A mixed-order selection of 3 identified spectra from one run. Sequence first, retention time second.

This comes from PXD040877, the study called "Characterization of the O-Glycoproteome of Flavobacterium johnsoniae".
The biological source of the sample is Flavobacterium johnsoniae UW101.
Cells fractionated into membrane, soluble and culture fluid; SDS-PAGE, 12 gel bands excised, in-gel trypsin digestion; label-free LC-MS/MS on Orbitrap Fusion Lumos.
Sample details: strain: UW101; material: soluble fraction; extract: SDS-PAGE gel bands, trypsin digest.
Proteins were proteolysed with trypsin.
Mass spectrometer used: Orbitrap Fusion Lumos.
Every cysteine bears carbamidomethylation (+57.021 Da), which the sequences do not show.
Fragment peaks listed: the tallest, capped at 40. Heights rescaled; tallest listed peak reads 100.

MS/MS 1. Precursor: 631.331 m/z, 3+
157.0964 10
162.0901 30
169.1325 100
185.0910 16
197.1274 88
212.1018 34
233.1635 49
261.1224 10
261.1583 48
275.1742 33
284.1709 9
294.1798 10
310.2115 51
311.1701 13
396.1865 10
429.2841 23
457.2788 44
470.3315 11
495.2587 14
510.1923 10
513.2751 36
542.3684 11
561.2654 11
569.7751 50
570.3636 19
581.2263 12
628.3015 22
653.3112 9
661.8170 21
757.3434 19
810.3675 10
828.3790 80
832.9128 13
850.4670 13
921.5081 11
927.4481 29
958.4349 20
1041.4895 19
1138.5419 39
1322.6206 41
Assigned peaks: a2 (169.1325) | b2 (197.1274) | y7 (828.3790) | b3 (310.2115) | y10 2+ (569.7751) | internal-IF-CO (233.1635) | internal-IF (261.1583) | b4 (457.2788) | y12 (1322.6206) | y10 (1138.5419) | y4 (513.2751) | internal-PN (212.1018) | y8 (927.4481) | a4 (429.2841) | y5 (628.3015) | y12 2+ (661.8170) | b5 (570.3636) | y9 (1041.4895) | y6 (757.3434) | internal-PS (185.0910) | internal-PNV (311.1701) | y10-NH3 2+ (561.2654) | a5 (542.3684) | y7-H2O (810.3675) | internal-EDHQ (510.1923) | internal-PS-CO (157.0964) | internal-PSPN (396.1865)
Potential peptides: {"PVIFIPSPNVAEDHQTK": 0.99}
RT: 33.6 min

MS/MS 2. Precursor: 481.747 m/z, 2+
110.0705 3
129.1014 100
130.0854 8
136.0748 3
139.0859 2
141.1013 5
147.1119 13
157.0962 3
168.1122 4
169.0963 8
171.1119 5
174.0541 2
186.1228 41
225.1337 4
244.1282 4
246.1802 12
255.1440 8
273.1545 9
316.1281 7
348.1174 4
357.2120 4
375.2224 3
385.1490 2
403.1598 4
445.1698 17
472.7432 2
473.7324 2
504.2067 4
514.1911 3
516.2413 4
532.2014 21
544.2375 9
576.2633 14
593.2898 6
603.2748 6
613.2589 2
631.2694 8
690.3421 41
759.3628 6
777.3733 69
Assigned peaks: y1-H2O (129.1014) | y6 (777.3733) | b2 (186.1228) | y5 (690.3421) | internal-SPW(diox)E (532.2014) | internal-PW(diox)E (445.1698) | y4-NH3 (576.2633) | y1 (147.1119) | y2 (246.1802) | internal-PW(diox)EV (544.2375) | b3 (273.1545) | b2-NH3 (169.0963) | y1-NH3 (130.0854) | b3-H2O (255.1440) | internal-PW(diox) (316.1281) | y4 (593.2898) | y6-H2O (759.3628) | internal-SPW(diox) (403.1598) | internal-W(diox)E (348.1174) | b2-H2O (168.1122) | y3-H2O (357.2120) | y3 (375.2224) | internal-SPW(diox)-H2O (385.1490) | p-H2O 2+ (472.7432)
Potential peptides: {"GKSPW(diox)EVK": 0.90}
RT: 20.9 min

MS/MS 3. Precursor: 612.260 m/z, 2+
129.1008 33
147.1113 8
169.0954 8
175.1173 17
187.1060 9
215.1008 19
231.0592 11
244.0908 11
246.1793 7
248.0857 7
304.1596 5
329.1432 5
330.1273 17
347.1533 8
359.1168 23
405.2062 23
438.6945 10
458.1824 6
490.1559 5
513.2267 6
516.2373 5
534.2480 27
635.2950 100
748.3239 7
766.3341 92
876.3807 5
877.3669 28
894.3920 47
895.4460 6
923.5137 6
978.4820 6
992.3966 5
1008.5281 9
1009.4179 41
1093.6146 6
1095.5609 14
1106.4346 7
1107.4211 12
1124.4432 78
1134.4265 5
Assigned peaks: y5 (635.2950) | y6 (766.3341) | y9 (1124.4432) | y7 (894.3920) | y8 (1009.4179) | y7-NH3 (877.3669) | y4 (534.2480) | y3 (405.2062) | internal-N(deam)DQ (359.1168) | b2 (215.1008) | y1 (175.1173) | b3 (330.1273) | y9-NH3 (1107.4211) | internal-DQ (244.0908) | internal-N(deam)D (231.0592) | y7-H2O 2+ (438.6945) | a2 (187.1060) | y9-H2O (1106.4346) | y6-H2O (748.3239) | b4 (458.1824) | internal-N(deam)DQM (490.1559) | y8-NH3 (992.3966) | y7-H2O (876.3807) | y2 (304.1596) | y4-H2O (516.2373)
Potential peptides: {"VN(deam)DQMTETER": 0.99}
RT: 21.4 min